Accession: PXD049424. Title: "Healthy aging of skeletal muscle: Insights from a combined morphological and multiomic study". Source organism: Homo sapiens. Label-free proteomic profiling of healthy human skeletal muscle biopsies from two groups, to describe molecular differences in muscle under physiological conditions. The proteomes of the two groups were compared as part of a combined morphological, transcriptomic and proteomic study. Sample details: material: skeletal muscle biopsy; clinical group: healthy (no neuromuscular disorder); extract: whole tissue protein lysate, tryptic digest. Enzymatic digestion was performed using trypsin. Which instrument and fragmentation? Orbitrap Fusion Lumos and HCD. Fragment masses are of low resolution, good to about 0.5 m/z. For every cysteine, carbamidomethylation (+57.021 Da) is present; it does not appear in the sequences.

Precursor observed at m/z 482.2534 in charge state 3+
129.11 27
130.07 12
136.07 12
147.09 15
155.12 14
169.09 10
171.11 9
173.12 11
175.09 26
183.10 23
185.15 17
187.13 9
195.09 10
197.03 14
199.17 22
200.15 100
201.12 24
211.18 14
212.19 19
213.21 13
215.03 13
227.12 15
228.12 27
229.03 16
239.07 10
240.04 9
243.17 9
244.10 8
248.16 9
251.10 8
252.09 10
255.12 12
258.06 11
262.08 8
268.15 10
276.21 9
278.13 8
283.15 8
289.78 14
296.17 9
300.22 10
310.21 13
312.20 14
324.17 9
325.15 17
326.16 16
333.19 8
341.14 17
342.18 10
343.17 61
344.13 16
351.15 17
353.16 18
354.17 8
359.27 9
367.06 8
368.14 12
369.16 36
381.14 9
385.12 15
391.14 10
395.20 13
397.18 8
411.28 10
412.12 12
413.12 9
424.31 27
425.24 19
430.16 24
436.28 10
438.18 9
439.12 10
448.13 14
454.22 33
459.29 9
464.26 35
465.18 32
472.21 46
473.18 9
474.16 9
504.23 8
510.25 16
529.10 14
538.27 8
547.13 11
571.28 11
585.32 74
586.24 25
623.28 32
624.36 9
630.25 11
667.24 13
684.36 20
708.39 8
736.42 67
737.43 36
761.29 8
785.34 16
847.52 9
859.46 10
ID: ECSAVLTVLEPAR
Confidence in the match: secure
Modifications: only the fixed ones | Formula: C61H105N17O21S | Mass error: -0.5 ppm | Matched intensity: 24% | Backbone bonds with an ion: 8 of 12 | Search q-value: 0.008 | Protein match: Titin (TTN, Q8WZ42) | Residues whose order the peaks leave open: E1-A4, P11-A12
Identified fragments: 175.09: y1, 228.12: y2-H2O, 262.08: a2, 325.15: y3-H2O, 343.17: y3, 381.14: b7 2+, 448.13: b4, 454.22: y4-H2O, 472.21: y4, 473.18: y4 M+1, 547.13: b5, 585.32: y5, 586.24: y5 M+1, 684.36: y6, 761.29: b7, 785.34: y7